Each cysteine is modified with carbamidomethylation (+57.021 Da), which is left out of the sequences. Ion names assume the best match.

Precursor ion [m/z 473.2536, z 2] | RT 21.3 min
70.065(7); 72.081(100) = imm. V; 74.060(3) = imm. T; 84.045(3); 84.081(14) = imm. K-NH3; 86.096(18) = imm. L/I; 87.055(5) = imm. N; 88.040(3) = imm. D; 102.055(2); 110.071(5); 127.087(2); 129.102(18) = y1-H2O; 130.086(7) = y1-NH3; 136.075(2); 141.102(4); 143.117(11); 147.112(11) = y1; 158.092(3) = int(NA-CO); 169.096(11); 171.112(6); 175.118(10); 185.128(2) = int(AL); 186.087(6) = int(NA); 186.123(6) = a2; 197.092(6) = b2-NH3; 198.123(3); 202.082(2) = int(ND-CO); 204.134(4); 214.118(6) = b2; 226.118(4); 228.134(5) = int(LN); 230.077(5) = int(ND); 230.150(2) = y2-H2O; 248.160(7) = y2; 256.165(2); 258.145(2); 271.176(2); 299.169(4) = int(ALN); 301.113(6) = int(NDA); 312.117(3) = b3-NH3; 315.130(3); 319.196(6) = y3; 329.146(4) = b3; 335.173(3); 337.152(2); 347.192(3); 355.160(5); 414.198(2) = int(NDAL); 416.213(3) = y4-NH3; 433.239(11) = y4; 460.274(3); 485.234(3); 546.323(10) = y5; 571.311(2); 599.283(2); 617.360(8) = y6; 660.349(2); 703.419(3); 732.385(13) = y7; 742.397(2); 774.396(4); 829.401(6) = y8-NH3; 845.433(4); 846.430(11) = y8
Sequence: VNDALNATK (0.99)
Chemical formula: C39H68N12O15
Calculated mass: 944.4927 Da
Backbone bonds with an ion: 8 of 8
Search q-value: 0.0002
Organism: Mytilus edulis
Observed mass: 944.493 Da
Residues whose order the peaks leave open: none

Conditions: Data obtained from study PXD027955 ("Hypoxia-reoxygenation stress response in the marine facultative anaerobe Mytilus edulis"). Sample from Mytilus edulis. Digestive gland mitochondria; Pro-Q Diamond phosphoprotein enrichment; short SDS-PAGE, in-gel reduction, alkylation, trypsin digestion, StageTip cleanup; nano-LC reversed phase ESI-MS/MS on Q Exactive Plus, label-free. Conditions of this sample: material: digestive gland mitochondria; extract: phosphoprotein enrichment; treatment: hypoxia-reoxygenation (10 min anoxia, 15 min reoxygenation). Cleaved with trypsin.